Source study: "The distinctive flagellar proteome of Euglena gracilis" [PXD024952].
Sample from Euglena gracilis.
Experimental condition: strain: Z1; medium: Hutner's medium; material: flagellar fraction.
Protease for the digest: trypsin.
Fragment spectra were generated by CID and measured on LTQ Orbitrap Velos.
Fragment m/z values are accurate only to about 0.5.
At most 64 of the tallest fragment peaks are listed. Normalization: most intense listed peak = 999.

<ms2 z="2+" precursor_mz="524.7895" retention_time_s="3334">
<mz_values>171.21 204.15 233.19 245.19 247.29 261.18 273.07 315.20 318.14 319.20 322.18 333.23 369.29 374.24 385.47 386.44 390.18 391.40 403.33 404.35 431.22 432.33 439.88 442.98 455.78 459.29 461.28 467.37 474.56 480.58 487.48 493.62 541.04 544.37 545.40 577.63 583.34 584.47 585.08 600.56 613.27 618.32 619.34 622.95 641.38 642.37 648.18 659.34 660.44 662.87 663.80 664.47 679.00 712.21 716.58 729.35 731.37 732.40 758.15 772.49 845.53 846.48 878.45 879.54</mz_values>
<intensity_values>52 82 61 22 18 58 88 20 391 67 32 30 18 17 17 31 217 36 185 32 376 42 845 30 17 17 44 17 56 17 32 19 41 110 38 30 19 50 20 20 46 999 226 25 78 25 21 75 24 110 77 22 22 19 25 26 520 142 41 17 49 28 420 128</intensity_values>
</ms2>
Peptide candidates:
- GLFIIDGEGK | 0.99
Molecular formula: C48H77N11O15; Precursor error: +4.2 ppm; Share of listed intensity explained: 78%; Bond coverage: 7 of 9; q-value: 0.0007; Source protein: thioredoxin-dependent peroxiredoxin (prx1, W8VZ53); Precursor neutral mass: 1047.564 Da
Ions assigned: y6 618.32, y8(2+) 439.88, y7 731.37, y8 878.45, b3 318.14, b4 431.22, y6 iso1 619.34, y4 390.18, a4 403.33, y7 iso1 732.40, y8 iso1 879.54, b5 544.37, y2 204.15, b6-H2O 641.38, b6 659.34, b2 171.21, b8 845.53, b4 iso1 432.33, b5 iso1 545.40, y3 333.23, b8 iso1 846.48, b6-H2O iso1 642.37, b6 iso1 660.44